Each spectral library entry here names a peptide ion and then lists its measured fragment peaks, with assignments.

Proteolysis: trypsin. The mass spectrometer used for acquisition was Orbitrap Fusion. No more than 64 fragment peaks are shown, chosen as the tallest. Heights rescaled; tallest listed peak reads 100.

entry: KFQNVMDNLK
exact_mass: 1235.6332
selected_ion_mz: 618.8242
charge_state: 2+
msms:
- [1108.5415, 45, "y9"]
- [1091.5308, 13, "b9 13C"]
- [1090.5298, 12, "b9"]
- [977.4509, 19, "b8"]
- [961.4747, 34, "y8"]
- [960.4336, 6, "b8-NH3"]
- [944.4478, 21, "y8-NH3"]
- [943.4584, 9, "y8-H2O"]
- [923.4528, 4]
- [866.4307, 7]
- [863.4053, 24, "b7"]
- [845.3792, 4]
- [833.4192, 28, "y7"]
- [816.3965, 5, "y7-NH3"]
- [802.4082, 4]
- [798.3450, 5]
- [748.3817, 9, "b6"]
- [719.3748, 16, "y6"]
- [717.3448, 12]
- [703.3759, 7]
- [672.8582, 9]
- [668.3179, 8]
- [667.8139, 7]
- [623.3258, 9]
- [621.3077, 8]
- [610.3110, 42, "precursor-NH3^2+"]
- [609.8158, 9, "precursor-H2O^2+"]
- [602.2995, 8, "y5-H2O"]
- [601.7976, 8]
- [601.3106, 9]
- [600.3075, 7, "b5-NH3"]
- [566.2709, 4]
- [565.8033, 4]
- [558.2952, 5]
- [526.2740, 4]
- [501.2448, 9, "b4-NH3"]
- [490.2765, 3]
- [489.2612, 15, "y4"]
- [472.2388, 8, "y4-NH3"]
- [404.2281, 10, "b3"]
- [387.2016, 4, "b3-NH3"]
- [386.2189, 4, "b3-H2O"]
- [374.2388, 22, "y3"]
- [361.1153, 5, "internal-MDN"]
- [357.2138, 4, "y3-NH3"]
- [326.1773, 4]
- [276.1688, 11, "b2"]
- [276.1330, 6, "internal-FQ"]
- [260.1963, 11, "y2"]
- [259.1412, 4, "b2-NH3"]
- [258.1585, 4, "b2-H2O"]
- [231.1478, 10]
- [212.1380, 4]
- [195.1114, 4]
- [186.1234, 4]
- [185.1647, 4]
- [175.1179, 5]
- [173.4524, 15]
- [157.1329, 4]
- [147.1120, 34, "y1"]
- [136.0750, 14]
- [130.0855, 17, "y1-NH3"]
- [129.1015, 100, "y1-H2O"]
- [120.0800, 14, "imm. F"]
Estimated probability: 0.99

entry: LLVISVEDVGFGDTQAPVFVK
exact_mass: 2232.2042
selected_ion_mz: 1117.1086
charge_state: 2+
msms:
- [1632.9939, 14]
- [1608.7711, 32, "y15"]
- [1479.7252, 17, "y14"]
- [1364.7129, 21, "y13"]
- [1265.6426, 100, "y12"]
- [1208.6354, 25, "y11"]
- [1061.5614, 60, "y10"]
- [889.5087, 18, "y8"]
- [695.7127, 14]
- [590.3652, 18]
- [589.3708, 82, "y5"]
- [570.7509, 15]
- [494.3312, 33]
- [483.7086, 17]
- [483.6320, 22]
- [483.5300, 17]
- [395.2630, 33]
- [344.1952, 13, "internal-PVF"]
- [326.2432, 46, "b3"]
- [289.7935, 12]
- [227.1741, 52, "b2"]
- [207.1121, 12]
- [199.7905, 11]
- [199.1797, 17, "a2"]
- [197.1273, 11, "internal-PV"]
- [173.4243, 87]
- [173.3954, 10]
- [168.6393, 12]
Estimated probability: 0.99

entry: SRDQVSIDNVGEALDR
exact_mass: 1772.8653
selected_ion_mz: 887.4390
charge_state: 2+
msms:
- [1599.7540, 52, "b15"]
- [1531.7234, 7]
- [1530.7393, 11, "y14"]
- [1513.7529, 5]
- [1415.7034, 20, "y13"]
- [1398.6874, 7, "y13-NH3"]
- [1371.6516, 6, "b13"]
- [1300.6049, 25, "b12"]
- [1287.6458, 8, "y12"]
- [1189.6011, 15]
- [1188.5818, 32, "y11"]
- [1171.5807, 6, "b11"]
- [1114.5465, 9, "b10"]
- [1015.4745, 7, "b9"]
- [988.4636, 16, "y9"]
- [971.4529, 6, "y9-NH3"]
- [901.4352, 92, "b8"]
- [878.9296, 47, "precursor-NH3^2+"]
- [878.4316, 27, "precursor-H2O^2+"]
- [873.4412, 100, "y8"]
- [872.4326, 11]
- [870.9179, 6]
- [870.4304, 6]
- [866.4220, 10]
- [865.4258, 5]
- [861.9161, 5]
- [856.4138, 6, "y8-NH3"]
- [660.3257, 10, "y6"]
- [656.3207, 5]
- [645.3292, 4]
- [603.3036, 5, "y5"]
- [586.9302, 5]
- [586.2965, 11, "b5"]
- [474.2661, 32, "y4"]
- [470.2004, 8, "b4-NH3"]
- [359.1668, 28, "b3"]
- [342.1363, 5, "b3-NH3"]
- [290.6048, 4]
- [262.1492, 5]
- [244.1405, 9, "b2"]
- [227.1129, 12, "b2-NH3"]
- [175.1181, 67, "y1"]
- [173.4590, 7]
- [173.4256, 12]
- [173.4043, 4]
- [173.3868, 3]
- [165.8860, 4]
Estimated probability: 0.99

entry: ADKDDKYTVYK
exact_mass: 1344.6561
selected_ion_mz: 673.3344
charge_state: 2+
msms:
- [1217.5713, 3]
- [1199.5547, 19, "b10"]
- [1181.5453, 4, "b10-H2O"]
- [1159.6005, 4, "y9"]
- [1036.4915, 33, "b9"]
- [1031.5016, 43, "y8"]
- [1018.4805, 14, "b9-H2O"]
- [1013.4938, 5, "y8-H2O"]
- [1000.4510, 3]
- [937.4224, 6, "b8"]
- [916.4767, 24, "y7"]
- [850.4297, 6]
- [836.3768, 10, "b7"]
- [818.3655, 6, "b7-H2O"]
- [801.4496, 18, "y6"]
- [722.3356, 5]
- [665.3242, 5]
- [664.8309, 45, "precursor-H2O^2+ 13C"]
- [664.3303, 42, "precursor-H2O^2+"]
- [655.8228, 4]
- [655.3413, 10, "y5-H2O"]
- [651.3174, 3]
- [643.3055, 3]
- [637.9991, 2]
- [637.8170, 22, "y10^2+"]
- [634.3231, 7]
- [633.8199, 7]
- [629.3124, 4, "y10-H2O^2+ 13C"]
- [628.8151, 3, "y10-H2O^2+"]
- [600.2816, 4, "b10^2+"]
- [591.2760, 3, "b10-H2O^2+"]
- [586.2861, 9]
- [580.3033, 100, "y9^2+"]
- [577.7770, 3]
- [571.7927, 16, "y9-NH3^2+"]
- [571.2946, 7, "y9-H2O^2+"]
- [550.7484, 3]
- [545.2208, 17, "b5"]
- [541.7427, 3]
- [527.2598, 5]
- [518.7495, 3, "b9^2+"]
- [516.7554, 3]
- [510.2923, 12, "y4"]
- [509.7454, 3, "b9-H2O^2+"]
- [504.7540, 5]
- [487.2484, 3, "internal-KDDK"]
- [430.1931, 15, "b4"]
- [412.1811, 7, "b4-H2O"]
- [409.2434, 9, "y3"]
- [359.1546, 6, "internal-DKD"]
- [315.1658, 4, "b3"]
- [310.1758, 61, "y2"]
- [297.1544, 4, "b3-H2O"]
- [292.1655, 9, "y2-H2O"]
- [284.1710, 3]
- [244.1288, 9, "internal-DK"]
- [226.1182, 9]
- [187.0709, 4, "b2"]
- [173.4269, 12]
- [147.1123, 32, "y1"]
- [141.0652, 3]
- [136.0753, 10, "imm. Y"]
- [130.0860, 14, "y1-NH3"]
- [129.1019, 58, "y1-H2O"]
Estimated probability: 0.99